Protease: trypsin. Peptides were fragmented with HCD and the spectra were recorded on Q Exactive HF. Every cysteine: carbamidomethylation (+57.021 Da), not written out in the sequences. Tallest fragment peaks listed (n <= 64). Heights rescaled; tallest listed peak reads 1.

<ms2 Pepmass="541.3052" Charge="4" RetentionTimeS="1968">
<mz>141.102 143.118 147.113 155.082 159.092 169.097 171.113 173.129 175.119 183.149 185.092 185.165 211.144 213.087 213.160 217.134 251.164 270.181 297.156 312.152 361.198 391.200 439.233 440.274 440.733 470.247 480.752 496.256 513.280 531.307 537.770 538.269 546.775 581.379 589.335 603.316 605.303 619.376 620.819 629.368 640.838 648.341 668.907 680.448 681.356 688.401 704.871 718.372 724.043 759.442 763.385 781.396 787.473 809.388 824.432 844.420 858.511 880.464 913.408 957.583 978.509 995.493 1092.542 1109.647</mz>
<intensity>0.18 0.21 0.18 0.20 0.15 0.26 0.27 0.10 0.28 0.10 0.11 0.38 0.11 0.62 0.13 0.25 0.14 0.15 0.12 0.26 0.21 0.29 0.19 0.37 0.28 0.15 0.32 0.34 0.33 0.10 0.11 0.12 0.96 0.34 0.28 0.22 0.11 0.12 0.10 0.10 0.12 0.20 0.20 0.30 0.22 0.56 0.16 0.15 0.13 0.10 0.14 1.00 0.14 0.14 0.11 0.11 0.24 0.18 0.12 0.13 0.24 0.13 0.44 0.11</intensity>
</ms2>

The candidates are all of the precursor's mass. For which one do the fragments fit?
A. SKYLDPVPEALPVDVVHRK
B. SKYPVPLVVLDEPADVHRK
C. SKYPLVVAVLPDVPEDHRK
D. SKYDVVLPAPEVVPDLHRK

The answer is C. Matched ions (b and y): 2 for A, 2 for B, 15 for C and 3 for D.

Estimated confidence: 0.99
Peak assignments: y1+ (147.11), int(VVA) (270.18), y6++ (391.20), y3+ (440.27), y7++ (440.73), y9-H2O++ (537.77), y4-NH3+ (538.27), y9++ (546.78), b5+ (589.34), y10++ (603.32), b6+ (688.40), y6-H2O+ (763.39), y6+ (781.40), b7+ (787.47), b8+ (858.51), y7+ (880.46), b9+ (957.58), y8+ (995.49), y9+ (1092.54)